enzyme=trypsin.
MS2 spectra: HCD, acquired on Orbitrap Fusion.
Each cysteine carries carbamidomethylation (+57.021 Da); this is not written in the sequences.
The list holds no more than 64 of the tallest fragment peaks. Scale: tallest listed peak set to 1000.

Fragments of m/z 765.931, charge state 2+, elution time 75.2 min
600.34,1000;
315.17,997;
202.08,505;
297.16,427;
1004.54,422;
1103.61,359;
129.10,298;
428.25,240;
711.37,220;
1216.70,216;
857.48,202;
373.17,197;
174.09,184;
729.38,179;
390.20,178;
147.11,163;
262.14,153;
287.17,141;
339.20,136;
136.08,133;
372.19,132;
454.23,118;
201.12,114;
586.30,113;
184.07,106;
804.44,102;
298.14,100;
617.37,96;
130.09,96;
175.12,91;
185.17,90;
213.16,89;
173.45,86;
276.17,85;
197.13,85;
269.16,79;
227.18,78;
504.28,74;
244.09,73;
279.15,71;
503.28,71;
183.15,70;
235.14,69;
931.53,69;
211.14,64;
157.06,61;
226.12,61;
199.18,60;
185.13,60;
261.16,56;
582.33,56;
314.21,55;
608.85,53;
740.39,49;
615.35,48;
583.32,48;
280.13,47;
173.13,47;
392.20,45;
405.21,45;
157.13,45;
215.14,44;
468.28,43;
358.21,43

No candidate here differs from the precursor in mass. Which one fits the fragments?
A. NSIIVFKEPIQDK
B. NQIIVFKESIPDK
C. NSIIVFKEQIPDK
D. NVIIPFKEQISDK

Option: A; peptide: NSIIVFKEPIQDK. Matched ions (b and y): 15 for A, 2 for B, 13 for C and 2 for D.

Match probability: 99%
Interpreted peaks: y1 at 147.11; y2 at 262.14; y3 at 390.20; y4 at 503.28; y5 at 600.34; y6 at 729.38; y7 at 857.48; y8 at 1004.54; y9 at 1103.61; y10 at 1216.70; y10++ at 608.85; b2 at 202.08; b3 at 315.17; b4 at 428.25; b8 at 931.53; y1-H2O at 129.10; y1-NH3 at 130.09; y3-H2O at 372.19; y3-NH3 at 373.17; y5-H2O at 582.33; y6-H2O at 711.37; b2-H2O at 184.07; b3-H2O at 297.16; b3-NH3 at 298.14; a2 at 174.09; a3 at 287.17; internal SI-CO at 173.13; internal PI-CO at 183.15; internal IV-CO at 185.17; internal II-CO at 199.18; internal SI at 201.12; internal PI at 211.14; internal IV at 213.16; internal II at 227.18; internal QD at 244.09; internal FK at 276.17; internal SII at 314.21; internal PIQ at 339.20; internal FKE at 405.21; internal PIQD at 454.23; internal KEPI at 468.28; internal VFKE at 504.28